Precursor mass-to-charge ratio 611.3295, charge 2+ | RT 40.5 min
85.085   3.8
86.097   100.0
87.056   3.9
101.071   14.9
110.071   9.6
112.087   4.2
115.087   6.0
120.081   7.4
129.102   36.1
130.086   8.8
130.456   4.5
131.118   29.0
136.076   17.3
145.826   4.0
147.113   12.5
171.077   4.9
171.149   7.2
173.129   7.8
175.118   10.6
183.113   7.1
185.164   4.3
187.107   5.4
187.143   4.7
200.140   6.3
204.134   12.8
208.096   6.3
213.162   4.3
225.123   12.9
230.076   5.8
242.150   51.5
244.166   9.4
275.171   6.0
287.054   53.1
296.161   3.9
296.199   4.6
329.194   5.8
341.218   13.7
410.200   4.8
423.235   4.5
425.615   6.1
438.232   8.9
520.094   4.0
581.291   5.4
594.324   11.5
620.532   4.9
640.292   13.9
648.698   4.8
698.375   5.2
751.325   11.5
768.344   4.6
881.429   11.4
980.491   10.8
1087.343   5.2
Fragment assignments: 86.10: imm(L/I), 101.07: imm(Q), 129.10: y1-H2O, 130.09: y1-NH3, 136.08: imm(Y), 147.11: y1, 187.11: y2-NH3, 204.13: y2, 225.12: b2-NH3, 242.15: b2, 275.17: y3, 341.22: b3, 438.23: y4, 640.29: y6, 751.33: y7-NH3, 768.34: y7, 881.43: y8, 980.49: y9
Sequences that fit:
1. LQVIQSDYAGK (prob. 99%)
Modified residues: none | Monoisotopic mass: 1220.6401 Da | Mass error: +3.6 ppm | Share of listed intensity explained: 56% | Backbone bonds with an ion: 8 of 10 | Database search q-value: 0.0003 | Precursor neutral mass: 1220.644 Da | Order not fixed by the main ion series: L1-Q2, S6-D7

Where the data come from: The sample was digested using trypsin. Instrument: Q Exactive (fragmentation by HCD).